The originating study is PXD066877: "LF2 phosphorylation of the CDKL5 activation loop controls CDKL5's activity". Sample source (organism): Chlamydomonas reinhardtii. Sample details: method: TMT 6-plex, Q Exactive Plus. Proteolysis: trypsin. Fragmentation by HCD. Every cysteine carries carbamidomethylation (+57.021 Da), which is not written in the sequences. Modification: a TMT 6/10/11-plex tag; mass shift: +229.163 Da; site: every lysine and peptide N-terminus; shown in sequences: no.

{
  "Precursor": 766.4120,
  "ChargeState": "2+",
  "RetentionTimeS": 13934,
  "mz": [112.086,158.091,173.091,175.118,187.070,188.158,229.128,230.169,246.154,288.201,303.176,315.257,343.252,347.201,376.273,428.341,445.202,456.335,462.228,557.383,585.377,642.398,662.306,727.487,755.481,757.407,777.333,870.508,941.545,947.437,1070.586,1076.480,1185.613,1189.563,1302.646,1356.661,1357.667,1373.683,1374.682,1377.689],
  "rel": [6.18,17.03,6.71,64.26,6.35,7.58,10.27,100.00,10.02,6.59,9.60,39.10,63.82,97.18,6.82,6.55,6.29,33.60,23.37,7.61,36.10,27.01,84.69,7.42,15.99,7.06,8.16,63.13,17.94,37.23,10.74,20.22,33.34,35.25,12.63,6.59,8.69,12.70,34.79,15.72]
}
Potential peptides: {"LLEGLDAEDTAR": "secure, 99%"}
Modifications: only the fixed ones | Calculated monoisotopic mass: 1530.8092 Da | Precursor error: +0.1 ppm | Matched intensity: 88% | Bond coverage: 11 of 11 | Protein: Magnesium transporter MgtE intracellular domain-containing protein (CHLRE_07g337582v5, A0A2K3DKC8) | Precursor neutral mass: 1530.809 Da | Residues the ladder does not order: none
Fragment matches:
- cleaved tag, 230.17
- y3, 347.20
- y6, 662.31
- y1, 175.12
- b1, 343.25
- b6, 870.51
- a1, 315.26
- y9, 947.44
- b3, 585.38
- y11, 1189.56
- b2, 456.34
- b9, 1185.61
- b4, 642.40
- y4, 462.23
- y10, 1076.48
- b7, 941.55
- y1-NH3, 158.09
- b5, 755.48
- b8, 1070.59
- y2-NH3, 229.13
- y2, 246.15
- y7, 777.33
- a3, 557.38
- a5, 727.49
- prec-H2O^2, 757.41
- internal TA, 173.09
- a2, 428.34
- internal EG, 187.07
- y4-NH3, 445.20
- imm(R-NH3), 112.09